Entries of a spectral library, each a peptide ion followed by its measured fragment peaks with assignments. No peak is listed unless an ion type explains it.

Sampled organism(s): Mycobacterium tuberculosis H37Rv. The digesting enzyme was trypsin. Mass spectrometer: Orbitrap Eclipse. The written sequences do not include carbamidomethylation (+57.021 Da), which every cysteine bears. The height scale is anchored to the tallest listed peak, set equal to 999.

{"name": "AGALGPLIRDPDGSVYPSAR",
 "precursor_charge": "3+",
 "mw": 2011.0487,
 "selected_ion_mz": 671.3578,
 "productMz": [129.066, 136.076, 175.119, 200.103, 242.150, 268.165, 342.214, 370.209, 430.242, 593.306, 660.319, 716.865, 813.422, 821.933, 836.429, 841.438, 850.443, 906.983, 1048.506],
 "intensity": [57, 83, 111, 144, 83, 49, 72, 68, 159, 134, 73, 72, 50, 750, 159, 66, 999, 159, 130],
 "label": ["b2", "immonium Y", "y1", "b3", "int(GAL)", "int(LGP)", "a5", "b5", "y4", "y5", "y12++", "y13++", "y15-NH3++", "y15++", "y8", "y16-H2O++", "y16++", "y17++", "y10"]}
Confidence: very high, 99%